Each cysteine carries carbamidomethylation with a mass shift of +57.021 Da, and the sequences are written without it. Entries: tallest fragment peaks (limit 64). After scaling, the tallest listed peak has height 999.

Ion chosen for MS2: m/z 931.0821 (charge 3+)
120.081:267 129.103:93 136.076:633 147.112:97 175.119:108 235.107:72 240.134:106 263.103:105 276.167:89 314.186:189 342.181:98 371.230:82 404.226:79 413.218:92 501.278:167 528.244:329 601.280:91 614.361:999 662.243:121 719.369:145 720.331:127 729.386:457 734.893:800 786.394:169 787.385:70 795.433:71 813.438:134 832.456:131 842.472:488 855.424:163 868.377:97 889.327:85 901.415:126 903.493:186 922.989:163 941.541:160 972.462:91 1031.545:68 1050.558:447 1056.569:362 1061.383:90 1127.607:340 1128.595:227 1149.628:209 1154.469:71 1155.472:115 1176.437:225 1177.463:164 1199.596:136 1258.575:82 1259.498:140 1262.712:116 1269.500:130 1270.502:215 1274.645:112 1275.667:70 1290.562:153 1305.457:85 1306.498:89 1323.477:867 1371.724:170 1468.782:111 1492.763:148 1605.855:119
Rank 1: FDGDTDTHASEM(ox)PPFADVLDPLQTR (very likely, 90%)
Molecular formula: C120H179N31O44S | Error: -7.1 ppm | Explained intensity: 52% | Cleavages seen: 14 of 24 | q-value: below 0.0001 | Neutral mass: 2790.224 Da | Residues the ladder does not order: F1-D2, G3-H8, A9-E11, P14-F15, P21-L22
Peaks accounted for: imm(F) 120.081, y1 175.119, a2 235.107, b2 263.103, y2 276.167, internal PPF 342.181, y3 404.226, internal PPFA 413.218, internal PPFAD 528.244, y5 614.361, b12^2 662.243, y6 729.386, y13^2 734.893, y7 842.472, b8 889.327, y8 941.541, y9 1056.569, y10 1127.607, b11 1176.437, b12-H2O 1305.457, b12 1323.477, y12 1371.724, y13 1468.782
Looks chimeric with: EKIDDLVFAITSDAAVR (2+, m/z 932.00): b3 371.230, b5 601.280, y7 719.369, b7 813.438, y8 832.456, y9 903.493, b9 1031.545, y10 1050.558, y11 1149.628, y12 1262.712, y14 1492.763, y15 1605.855

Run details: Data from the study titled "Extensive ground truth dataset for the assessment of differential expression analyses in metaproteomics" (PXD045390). Enzyme used for proteolysis: trypsin. Fragmentation was carried out by HCD, with Orbitrap Exploris 480 as the instrument.